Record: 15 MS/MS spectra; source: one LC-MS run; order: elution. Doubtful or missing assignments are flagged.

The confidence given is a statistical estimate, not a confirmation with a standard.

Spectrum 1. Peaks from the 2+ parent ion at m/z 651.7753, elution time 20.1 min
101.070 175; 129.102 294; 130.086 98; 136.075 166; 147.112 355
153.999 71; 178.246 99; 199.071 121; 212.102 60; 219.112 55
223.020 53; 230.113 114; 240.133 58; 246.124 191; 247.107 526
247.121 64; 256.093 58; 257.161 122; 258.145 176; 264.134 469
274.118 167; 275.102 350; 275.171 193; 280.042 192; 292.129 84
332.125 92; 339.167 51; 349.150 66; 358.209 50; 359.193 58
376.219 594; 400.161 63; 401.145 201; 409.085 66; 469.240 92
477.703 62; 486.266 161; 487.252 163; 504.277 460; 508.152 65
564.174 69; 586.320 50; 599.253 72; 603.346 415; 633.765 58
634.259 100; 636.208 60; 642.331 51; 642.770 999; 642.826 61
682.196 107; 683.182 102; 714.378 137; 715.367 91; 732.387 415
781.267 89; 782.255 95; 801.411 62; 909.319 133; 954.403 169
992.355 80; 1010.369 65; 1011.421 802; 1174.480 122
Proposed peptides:
1) QYGC[Cysteinyl]EVQTQK: highly likely
Interpreted peaks: a1 at 101.070; y1-H2O at 129.102; y1-NH3 at 130.086; imm(Y) at 136.075; y1 at 147.112; internal QT-H2O at 212.102; internal QT at 230.113; y2-H2O at 257.161; y2-NH3 at 258.145; a2 at 264.134; b2-H2O at 274.118; b2-NH3 at 275.102; y2 at 275.171; internal GC[Cysteinyl] at 280.042; b2 at 292.129; b3-NH3 at 332.125; b3 at 349.150; y3-H2O at 358.209; y3-NH3 at 359.193; y3 at 376.219; internal GC[Cysteinyl]E at 409.085; y7^2 at 477.703; y4-H2O at 486.266; y4-NH3 at 487.252; y4 at 504.277; internal GC[Cysteinyl]EV at 508.152; y5-NH3 at 586.320; y5 at 603.346; p-H2O^2 at 642.770; b5-H2O at 682.196; b5-NH3 at 683.182; y6-H2O at 714.378; y6-NH3 at 715.367; y6 at 732.387; b6-H2O at 781.267; b6-NH3 at 782.255; b7-H2O at 909.319; y7 at 954.403; b8-H2O at 1010.369; y8 at 1011.421; y9 at 1174.480

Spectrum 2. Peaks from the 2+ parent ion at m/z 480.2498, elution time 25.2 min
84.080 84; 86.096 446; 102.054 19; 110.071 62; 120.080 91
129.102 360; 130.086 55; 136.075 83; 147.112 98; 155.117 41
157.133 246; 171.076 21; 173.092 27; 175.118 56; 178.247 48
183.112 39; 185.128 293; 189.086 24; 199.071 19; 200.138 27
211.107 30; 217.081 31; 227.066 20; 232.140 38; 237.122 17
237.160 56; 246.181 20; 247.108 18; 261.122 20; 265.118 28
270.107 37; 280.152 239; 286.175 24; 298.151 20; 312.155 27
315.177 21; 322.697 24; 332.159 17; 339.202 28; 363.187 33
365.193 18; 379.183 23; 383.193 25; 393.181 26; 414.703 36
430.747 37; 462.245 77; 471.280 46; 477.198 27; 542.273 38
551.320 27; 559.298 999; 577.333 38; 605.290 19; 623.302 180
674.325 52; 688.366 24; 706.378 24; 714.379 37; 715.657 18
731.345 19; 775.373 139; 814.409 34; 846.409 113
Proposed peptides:
1) IATDPVMGR: more likely than not
Interpreted peaks: imm(L/I) at 86.096; a2 at 157.133; internal AT at 173.092; y1 at 175.118; b2 at 185.128; internal TD-CO at 189.086; internal TD-H2O at 199.071; internal TD at 217.081; y2 at 232.140; y5^2 at 280.152; b3 at 286.175; internal DPV at 312.155; y7-H2O^2 at 379.183; b4-H2O at 383.193; y8-H2O^2 at 414.703; y4 at 462.245; y5-NH3 at 542.273; y5 at 559.298; y6 at 674.325; y7 at 775.373; y8 at 846.409

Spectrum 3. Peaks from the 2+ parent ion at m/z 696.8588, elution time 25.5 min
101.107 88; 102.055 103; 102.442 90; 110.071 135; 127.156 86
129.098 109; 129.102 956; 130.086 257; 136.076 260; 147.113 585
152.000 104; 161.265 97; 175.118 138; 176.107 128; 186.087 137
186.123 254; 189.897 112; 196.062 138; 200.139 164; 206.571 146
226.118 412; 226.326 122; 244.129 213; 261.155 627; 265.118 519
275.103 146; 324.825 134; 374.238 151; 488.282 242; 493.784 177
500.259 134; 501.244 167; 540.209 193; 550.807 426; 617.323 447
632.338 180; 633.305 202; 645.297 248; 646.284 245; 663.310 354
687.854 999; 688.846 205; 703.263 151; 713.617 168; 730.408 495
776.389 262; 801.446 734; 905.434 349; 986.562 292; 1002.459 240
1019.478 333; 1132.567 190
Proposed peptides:
1) EYNK[Carbamidomethyl]ALENLNK: more likely than not
Interpreted peaks: imm(K) at 101.107; a1 at 102.055; y1-H2O at 129.102; y1-NH3 at 130.086; imm(Y) at 136.076; y1 at 147.113; y2-NH3 at 244.129; y2 at 261.155; a2 at 265.118; b2-H2O at 275.103; y3 at 374.238; y4 at 488.282; y8^2 at 493.784; y9^2 at 550.807; y5 at 617.323; y10^2 at 632.338; b5-H2O at 645.297; b5-NH3 at 646.284; b5 at 663.310; p-H2O^2 at 687.854; y6 at 730.408; b6 at 776.389; y7 at 801.446; b7 at 905.434; y8 at 986.562; b8-NH3 at 1002.459; b8 at 1019.478; b9 at 1132.567

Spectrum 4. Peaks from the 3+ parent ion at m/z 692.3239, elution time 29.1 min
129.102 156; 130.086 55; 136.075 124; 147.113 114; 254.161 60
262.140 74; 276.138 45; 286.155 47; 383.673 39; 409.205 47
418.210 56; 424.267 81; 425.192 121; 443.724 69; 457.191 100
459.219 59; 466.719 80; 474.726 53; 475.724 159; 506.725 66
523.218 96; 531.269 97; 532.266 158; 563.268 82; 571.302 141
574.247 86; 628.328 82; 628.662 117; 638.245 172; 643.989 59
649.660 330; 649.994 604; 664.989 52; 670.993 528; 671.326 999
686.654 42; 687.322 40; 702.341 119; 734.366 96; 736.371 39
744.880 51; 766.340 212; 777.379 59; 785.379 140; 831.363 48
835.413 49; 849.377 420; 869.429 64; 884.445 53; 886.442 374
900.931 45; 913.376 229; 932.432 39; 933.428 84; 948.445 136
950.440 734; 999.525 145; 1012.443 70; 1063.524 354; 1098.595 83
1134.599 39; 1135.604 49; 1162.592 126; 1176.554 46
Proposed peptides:
1) RPGLM[Oxidation]YTDLVMKDM[Dioxidation]NDK: about even
2) RPGLM[Oxidation]YTDLVM[Dioxidation]KDMNDK: less likely
Too few site-determining ions to place the modification firmly.
Interpreted peaks under the best match: y1-H2O at 129.102; y1-NH3 at 130.086; imm(Y) at 136.075; y1 at 147.113; b2 at 254.161; y2 at 262.140; b5^2 at 286.155; b7-H2O^2 at 409.205; b7^2 at 418.210; b4 at 424.267; y7^2 at 457.191; b8-H2O^2 at 466.719; b8^2 at 475.724; y8^2 at 506.725; b9^2 at 532.266; y9^2 at 563.268; b5 at 571.302; p-CH4SO^3 at 670.993; p-CH4SO^3 isotope at 671.326; p-NH3^3 at 686.654; b6 at 734.366; b7 at 835.413; b8-CH4SO at 886.442; y7 at 913.376; b8-H2O at 932.432; b8 at 950.440; b9-CH4SO at 999.525; y8 at 1012.443; b9 at 1063.524; b10-CH4SO at 1098.595; a10 at 1134.599; a10 isotope at 1135.604; b10 at 1162.592

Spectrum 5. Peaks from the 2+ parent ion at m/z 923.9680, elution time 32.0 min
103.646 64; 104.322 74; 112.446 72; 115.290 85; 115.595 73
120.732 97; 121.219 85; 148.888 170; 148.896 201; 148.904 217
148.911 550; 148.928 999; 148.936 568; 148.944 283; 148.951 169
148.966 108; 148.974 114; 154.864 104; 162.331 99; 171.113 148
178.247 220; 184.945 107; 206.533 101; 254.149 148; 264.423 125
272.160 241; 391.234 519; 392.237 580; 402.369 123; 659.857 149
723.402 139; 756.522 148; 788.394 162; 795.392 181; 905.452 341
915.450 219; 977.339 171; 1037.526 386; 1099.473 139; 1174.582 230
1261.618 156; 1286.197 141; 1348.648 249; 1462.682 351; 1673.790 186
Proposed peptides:
1) GITINSSHIEYET[Formyl]AKR: about even
2) GITINSSHIEYETAK[Formyl]R: about even
Too few site-determining ions to place the modification firmly.
Interpreted peaks under the best match: b2 at 171.113; b3-H2O at 254.149; b3 at 272.160; y13^2 at 788.394; y6 at 795.392; p-NH3^2 at 915.450; y8 at 1037.526; y9 at 1174.582; y10 at 1261.618; y11 at 1348.648; y12 at 1462.682

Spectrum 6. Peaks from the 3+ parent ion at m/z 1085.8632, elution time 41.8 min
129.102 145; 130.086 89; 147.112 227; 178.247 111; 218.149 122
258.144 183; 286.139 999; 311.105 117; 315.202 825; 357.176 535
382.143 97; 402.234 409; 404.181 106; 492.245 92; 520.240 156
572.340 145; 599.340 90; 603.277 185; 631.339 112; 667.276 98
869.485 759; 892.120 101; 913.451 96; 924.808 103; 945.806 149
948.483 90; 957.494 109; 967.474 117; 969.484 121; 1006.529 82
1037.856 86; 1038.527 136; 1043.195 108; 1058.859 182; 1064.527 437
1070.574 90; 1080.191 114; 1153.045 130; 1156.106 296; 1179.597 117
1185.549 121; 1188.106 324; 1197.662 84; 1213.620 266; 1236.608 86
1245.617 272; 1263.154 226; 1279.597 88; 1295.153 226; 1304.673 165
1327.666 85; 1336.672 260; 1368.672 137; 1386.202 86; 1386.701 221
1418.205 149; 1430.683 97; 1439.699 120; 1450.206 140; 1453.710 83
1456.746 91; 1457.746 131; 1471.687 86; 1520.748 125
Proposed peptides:
1) DGLAYM[Oxidation]VDGNKVQSLQGSDM[Dioxidation]ARWLGLSPAK: about even
2) DGLAYM[Oxidation]VDGNKVQSLQGSDMARW[Dioxidation]LGLSPAK: less likely
Too few site-determining ions to place the modification firmly.
Interpreted peaks under the best match: y1-H2O at 129.102; y1-NH3 at 130.086; y1 at 147.112; y2 at 218.149; a3 at 258.144; b3 at 286.139; internal YM[Oxidation] at 311.105; y3 at 315.202; b4 at 357.176; internal AYM[Oxidation] at 382.143; y4 at 402.234; a5 at 492.245; b5 at 520.240; y6 at 572.340; b6-CH4SO at 603.277; y11^2 at 631.339; b6 at 667.276; y19^2 at 1038.527; p-CH4SO^3 at 1064.527; p-NH3^3 at 1080.191; y22-NH3^2 at 1179.597; y22^2 at 1188.106; y23-H2O^2 at 1236.608; y23^2 at 1245.617; b12 at 1279.597; y24^2 at 1295.153; y25-CH4SO^2 at 1336.672; y25^2 at 1368.672; y26-CH4SO^2 at 1418.205; b14-CH4SO at 1430.683; y26^2 at 1450.206; y14 at 1520.748

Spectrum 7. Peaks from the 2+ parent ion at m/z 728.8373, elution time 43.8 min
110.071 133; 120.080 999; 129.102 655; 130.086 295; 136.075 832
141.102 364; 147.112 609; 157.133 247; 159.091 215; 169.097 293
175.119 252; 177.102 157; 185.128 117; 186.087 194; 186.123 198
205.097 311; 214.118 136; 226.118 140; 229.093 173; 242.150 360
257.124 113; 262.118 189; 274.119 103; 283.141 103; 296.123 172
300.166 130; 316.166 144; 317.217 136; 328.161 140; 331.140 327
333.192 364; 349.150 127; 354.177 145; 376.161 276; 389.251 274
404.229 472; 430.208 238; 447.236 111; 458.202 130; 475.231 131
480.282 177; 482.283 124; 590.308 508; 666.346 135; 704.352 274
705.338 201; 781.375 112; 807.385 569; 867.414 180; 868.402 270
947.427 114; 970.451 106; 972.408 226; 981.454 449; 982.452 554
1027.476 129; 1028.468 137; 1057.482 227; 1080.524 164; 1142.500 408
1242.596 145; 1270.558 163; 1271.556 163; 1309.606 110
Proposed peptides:
1) FGGNVNYNWAWK selected as M+1: less likely
2) FGGNVN[Deamidated]YNWAWK: less likely
3) FGGN[Deamidated]VNYNWAWK: less likely
4) FGGNVNYN[Deamidated]WAWK: less likely
Interpreted peaks under the best match: imm(F) at 120.080; y1-H2O at 129.102; y1-NH3 at 130.086; imm(Y) at 136.075; y1 at 147.112; imm(W) at 159.091; a2 at 177.102; internal NV-CO at 186.123; b2 at 205.097; internal NV at 214.118; internal GGN at 229.093; b3 at 262.118; y2-NH3 at 316.166; internal NVN at 328.161; y2 at 333.192; b4 at 376.161; y3 at 404.229; a5 at 447.236; b5-NH3 at 458.202; b5 at 475.231; y4 at 590.308; y5 at 704.352; y6 at 867.414; y7 at 981.454; y7 isotope at 982.452; y8 at 1080.524

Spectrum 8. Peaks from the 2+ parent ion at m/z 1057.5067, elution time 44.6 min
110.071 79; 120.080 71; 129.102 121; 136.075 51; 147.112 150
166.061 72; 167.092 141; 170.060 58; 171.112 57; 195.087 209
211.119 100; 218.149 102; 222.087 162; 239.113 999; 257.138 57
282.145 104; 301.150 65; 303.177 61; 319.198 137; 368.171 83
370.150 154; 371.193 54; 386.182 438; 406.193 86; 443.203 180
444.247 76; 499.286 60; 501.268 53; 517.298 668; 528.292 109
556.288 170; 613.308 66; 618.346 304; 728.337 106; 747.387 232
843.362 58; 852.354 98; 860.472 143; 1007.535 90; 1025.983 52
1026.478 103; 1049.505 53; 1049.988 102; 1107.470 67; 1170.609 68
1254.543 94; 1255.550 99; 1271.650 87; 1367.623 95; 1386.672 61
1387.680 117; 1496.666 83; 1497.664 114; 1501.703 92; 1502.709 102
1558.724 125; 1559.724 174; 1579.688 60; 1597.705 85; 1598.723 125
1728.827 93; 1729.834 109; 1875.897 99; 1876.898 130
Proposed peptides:
1) THFGLGN[Deamidated]DTYFIETPTTAK: almost certain
Interpreted peaks: imm(H) at 110.071; imm(F) at 120.080; y1-H2O at 129.102; imm(Y) at 136.075; y1 at 147.112; internal GL at 171.112; a2 at 211.119; y2 at 218.149; b2 at 239.113; y3 at 319.198; b3-H2O at 368.171; internal PTTA at 371.193; b3 at 386.182; b4 at 443.203; y5-H2O at 499.286; y5 at 517.298; a5 at 528.292; b5 at 556.288; b6 at 613.308; y6 at 618.346; b7 at 728.337; y7 at 747.387; b8 at 843.362; y8 at 860.472; y9 at 1007.535; b10 at 1107.470; y10 at 1170.609; b11 at 1254.543; b11 isotope at 1255.550; y11 at 1271.650; b12 at 1367.623; y12 at 1386.672; b13 at 1496.666; b13 isotope at 1497.664; y13 at 1501.703; y13 isotope at 1502.709; y14 at 1558.724; y14 isotope at 1559.724; b14-H2O at 1579.688; b14 at 1597.705; y16 at 1728.827; y16 isotope at 1729.834; y17 at 1875.897; y17 isotope at 1876.898

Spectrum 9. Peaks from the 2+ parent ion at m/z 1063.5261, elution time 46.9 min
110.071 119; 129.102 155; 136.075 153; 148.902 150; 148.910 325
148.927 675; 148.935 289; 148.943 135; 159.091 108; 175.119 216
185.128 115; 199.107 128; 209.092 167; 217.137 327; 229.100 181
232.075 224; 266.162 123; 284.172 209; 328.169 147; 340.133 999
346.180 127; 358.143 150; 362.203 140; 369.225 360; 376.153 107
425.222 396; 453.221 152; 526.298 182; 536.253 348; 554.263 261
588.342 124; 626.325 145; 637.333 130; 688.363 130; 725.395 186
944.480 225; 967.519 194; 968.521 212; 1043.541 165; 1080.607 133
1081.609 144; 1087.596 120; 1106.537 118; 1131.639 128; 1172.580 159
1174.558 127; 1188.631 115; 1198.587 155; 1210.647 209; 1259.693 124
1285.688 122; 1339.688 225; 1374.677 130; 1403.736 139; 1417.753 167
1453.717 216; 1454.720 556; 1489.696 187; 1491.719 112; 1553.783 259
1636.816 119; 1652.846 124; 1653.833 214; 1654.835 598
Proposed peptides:
1) EPMITVDEEIELAQEIHK selected as M+2: highly likely
Interpreted peaks: imm(H) at 110.071; y1-H2O at 129.102; a2 at 199.107; b2-H2O at 209.092; y2-H2O at 266.162; y2 at 284.172; internal MIT-H2O at 328.169; b3-H2O at 340.133; internal MIT at 346.180; b3 at 358.143; b4-H2O at 453.221; y4 at 526.298; b5-H2O at 554.263; y5-NH3 at 637.333; y6 at 725.395; y8 at 967.519; y8 isotope at 968.521; y9 at 1080.607; y9 isotope at 1081.609; y12 at 1453.717; y12 isotope at 1454.720; y14-NH3 at 1636.816; y14 at 1653.833; y14 isotope at 1654.835

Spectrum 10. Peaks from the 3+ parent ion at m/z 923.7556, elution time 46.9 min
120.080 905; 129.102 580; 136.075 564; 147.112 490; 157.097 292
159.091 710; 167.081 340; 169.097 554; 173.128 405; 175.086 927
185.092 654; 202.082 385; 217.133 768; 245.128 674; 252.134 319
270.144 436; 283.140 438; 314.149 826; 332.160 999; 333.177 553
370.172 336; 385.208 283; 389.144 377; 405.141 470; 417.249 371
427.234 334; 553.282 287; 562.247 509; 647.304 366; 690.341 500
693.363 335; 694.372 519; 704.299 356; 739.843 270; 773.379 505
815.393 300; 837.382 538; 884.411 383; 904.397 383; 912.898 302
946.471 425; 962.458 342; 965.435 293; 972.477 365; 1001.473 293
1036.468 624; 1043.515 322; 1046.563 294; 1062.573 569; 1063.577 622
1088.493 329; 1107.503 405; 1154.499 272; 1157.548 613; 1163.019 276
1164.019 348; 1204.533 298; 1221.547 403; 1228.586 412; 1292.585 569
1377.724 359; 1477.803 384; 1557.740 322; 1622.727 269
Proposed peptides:
1) FPSISDW[Oxidation]IWSNQANAAQM[Oxidation]KNDADK: more likely than not
Interpreted peaks: imm(F) at 120.080; y1-H2O at 129.102; y1 at 147.112; internal PS-CO at 157.097; imm(W) at 159.091; internal PS-H2O at 167.081; internal PS at 185.092; internal SN at 202.082; a2 at 217.133; b2 at 245.128; b3-H2O at 314.149; b3 at 332.160; y3 at 333.177; internal PSIS at 385.208; internal SDW[Oxidation] at 405.141; b4-H2O at 427.234; y5 at 562.247; b6 at 647.304; y6 at 690.341; y7-CH4SO at 773.379; y7 at 837.382; y16^2 at 904.397; b8 at 962.458; y8 at 965.435; y9-CH4SO at 972.477; y9 at 1036.468; y10-CH4SO at 1043.515; y10 at 1107.503; y20-NH3^2 at 1154.499; y11-CH4SO at 1157.548; y20^2 at 1163.019; y11-NH3 at 1204.533; y11 at 1221.547; y12-CH4SO at 1228.586; y12 at 1292.585

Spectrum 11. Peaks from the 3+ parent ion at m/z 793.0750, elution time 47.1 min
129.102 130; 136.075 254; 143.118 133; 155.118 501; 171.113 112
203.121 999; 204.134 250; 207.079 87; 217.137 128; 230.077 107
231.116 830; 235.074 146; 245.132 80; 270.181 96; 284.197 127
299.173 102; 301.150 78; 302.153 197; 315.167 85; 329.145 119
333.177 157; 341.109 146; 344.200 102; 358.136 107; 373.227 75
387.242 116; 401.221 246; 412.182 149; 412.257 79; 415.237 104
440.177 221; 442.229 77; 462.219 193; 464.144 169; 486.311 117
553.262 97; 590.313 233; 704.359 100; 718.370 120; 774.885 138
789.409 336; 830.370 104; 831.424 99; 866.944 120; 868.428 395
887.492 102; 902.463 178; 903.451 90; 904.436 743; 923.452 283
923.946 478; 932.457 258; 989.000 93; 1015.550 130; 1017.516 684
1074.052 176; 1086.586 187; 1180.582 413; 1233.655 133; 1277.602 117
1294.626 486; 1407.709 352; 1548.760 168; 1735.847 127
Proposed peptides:
1) VMLGIQGGDVLNYIN[Deamidated]AQKEEGK: almost certain
Interpreted peaks: y1-H2O at 129.102; imm(Y) at 136.075; internal LG-CO at 143.118; internal LG at 171.113; a2 at 203.121; y2 at 204.134; internal ML-CO at 217.137; internal GGD at 230.077; b2 at 231.116; internal ML at 245.132; internal LGI at 284.197; internal GIQ at 299.173; internal MLG at 302.153; y3-H2O at 315.167; internal GGDV at 329.145; y3 at 333.177; b3 at 344.200; internal QGGD at 358.136; a4 at 373.227; b4 at 401.221; internal LGIQ at 412.257; internal MLGI at 415.237; internal DVLN at 442.229; y4 at 462.219; y5 at 590.313; y12^2 at 704.359; y6 at 718.370; y7 at 789.409; y16^2 at 868.428; y8 at 904.436; y17-H2O^2 at 923.452; y17-NH3^2 at 923.946; y17^2 at 932.457; y18^2 at 989.000; y9 at 1017.516; y20^2 at 1074.052; y10 at 1180.582; y11-NH3 at 1277.602; y11 at 1294.626; y12 at 1407.709; y16 at 1735.847

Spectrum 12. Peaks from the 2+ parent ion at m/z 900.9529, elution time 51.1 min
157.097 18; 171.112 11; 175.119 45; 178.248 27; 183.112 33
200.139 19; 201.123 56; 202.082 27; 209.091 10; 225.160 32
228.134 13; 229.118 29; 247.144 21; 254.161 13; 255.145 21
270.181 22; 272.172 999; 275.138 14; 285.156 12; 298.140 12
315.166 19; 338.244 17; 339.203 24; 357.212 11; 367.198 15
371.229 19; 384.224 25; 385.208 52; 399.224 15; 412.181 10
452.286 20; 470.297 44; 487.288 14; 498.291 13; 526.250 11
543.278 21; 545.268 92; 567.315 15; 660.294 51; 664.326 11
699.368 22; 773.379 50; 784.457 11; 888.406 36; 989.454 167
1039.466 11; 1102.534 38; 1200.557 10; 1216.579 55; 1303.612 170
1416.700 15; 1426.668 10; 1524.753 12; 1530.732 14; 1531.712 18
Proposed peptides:
1) VGLN[Deamidated]ISNITDIDGTDPR: almost certain
Interpreted peaks: b2 at 157.097; internal GL at 171.112; y1 at 175.119; internal IS-H2O at 183.112; internal NI-CO at 200.139; internal IS at 201.123; internal SN at 202.082; internal NI at 228.134; internal LN[Deamidated] at 229.118; y2-H2O at 254.161; y2-NH3 at 255.145; b3 at 270.181; y2 at 272.172; internal ISN at 315.166; a4 at 357.212; b4-H2O at 367.198; b4 at 385.208; internal GLN[Deamidated]I at 399.224; a5 at 470.297; b5 at 498.291; y5 at 545.268; b6-H2O at 567.315; y6 at 660.294; b7 at 699.368; y7 at 773.379; y8 at 888.406; y9 at 989.454; y10 at 1102.534; y11 at 1216.579; y12 at 1303.612; y13 at 1416.700; y14 at 1531.712

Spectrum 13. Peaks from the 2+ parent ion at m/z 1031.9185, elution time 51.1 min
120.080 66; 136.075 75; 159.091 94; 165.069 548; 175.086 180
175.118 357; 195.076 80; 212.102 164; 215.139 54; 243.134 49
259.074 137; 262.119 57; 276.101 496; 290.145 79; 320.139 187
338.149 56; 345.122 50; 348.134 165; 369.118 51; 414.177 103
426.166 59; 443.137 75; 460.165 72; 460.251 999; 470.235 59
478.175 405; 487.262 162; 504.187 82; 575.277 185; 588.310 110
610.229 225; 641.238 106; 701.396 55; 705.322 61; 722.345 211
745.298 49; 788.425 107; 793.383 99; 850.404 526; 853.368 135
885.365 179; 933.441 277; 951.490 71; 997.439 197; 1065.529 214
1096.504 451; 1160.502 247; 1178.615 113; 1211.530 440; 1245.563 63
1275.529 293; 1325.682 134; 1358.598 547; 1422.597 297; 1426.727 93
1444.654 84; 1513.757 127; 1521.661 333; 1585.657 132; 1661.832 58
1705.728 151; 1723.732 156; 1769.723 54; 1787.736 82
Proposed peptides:
1) MQW[Dioxidation]YFDYM[Oxidation]GAFDGLDR: more likely than not
2) M[Dioxidation]QWYFDYM[Oxidation]GAFDGLDR: less likely
Too few site-determining ions to place the modification firmly.
Interpreted peaks under the best match: imm(F) at 120.080; imm(Y) at 136.075; imm(W) at 159.091; y1 at 175.118; internal M[Oxidation]GA at 276.101; y2 at 290.145; internal YFD at 426.166; b3-H2O at 460.165; y4 at 460.251; b3 at 478.175; y5 at 575.277; b4 at 641.238; y6-NH3 at 705.322; y6 at 722.345; y7 at 793.383; y8 at 850.404; y9-CH4SO at 933.441; y9 at 997.439; y10-CH4SO at 1096.504; y10 at 1160.502; y11-CH4SO at 1211.530; y11 at 1275.529; y12-CH4SO at 1358.598; y12 at 1422.597; y13-CH4SO at 1521.661; y13 at 1585.657

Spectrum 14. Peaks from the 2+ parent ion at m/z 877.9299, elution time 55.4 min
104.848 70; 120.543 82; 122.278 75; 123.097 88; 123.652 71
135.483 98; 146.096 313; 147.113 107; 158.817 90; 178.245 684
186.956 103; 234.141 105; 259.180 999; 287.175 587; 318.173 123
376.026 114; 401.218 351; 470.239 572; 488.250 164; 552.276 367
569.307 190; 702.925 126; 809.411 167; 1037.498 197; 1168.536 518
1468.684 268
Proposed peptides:
1) [Delta:H(2)C(2)]-LFNSVMNNSGLGNFSK: highly likely
Interpreted peaks: y1 at 147.113; y2 at 234.141; a2 at 259.180; b2 at 287.175; b3 at 401.218; b4-H2O at 470.239; b4 at 488.250; y5 at 552.276; b5-H2O at 569.307; y8 at 809.411; y10 at 1037.498; y11 at 1168.536; y14 at 1468.684

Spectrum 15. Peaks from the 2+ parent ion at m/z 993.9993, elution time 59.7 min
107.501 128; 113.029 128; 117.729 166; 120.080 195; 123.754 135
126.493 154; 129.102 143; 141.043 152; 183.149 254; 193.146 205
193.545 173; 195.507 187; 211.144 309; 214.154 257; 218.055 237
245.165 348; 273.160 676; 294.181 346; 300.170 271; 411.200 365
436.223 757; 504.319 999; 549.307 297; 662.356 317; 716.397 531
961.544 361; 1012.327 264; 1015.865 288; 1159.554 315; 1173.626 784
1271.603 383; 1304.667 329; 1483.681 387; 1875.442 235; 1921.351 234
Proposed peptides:
1) [Delta:H(2)C(2)]-VFYLAHGDGLGDPDPLFK: about even
Interpreted peaks: imm(F) at 120.080; y1-H2O at 129.102; internal PL-CO at 183.149; internal PL at 211.144; a2 at 245.165; b2 at 273.160; y2 at 294.181; b3 at 436.223; y4 at 504.319; b4 at 549.307; y6 at 716.397; b12 at 1271.603; b14 at 1483.681

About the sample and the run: Taxon: Prevotella intermedia ATCC 25611 = DSM 20706. Conditions of this sample: strain: ATCC 25611. Digest: trypsin. Run on Orbitrap Fusion Lumos.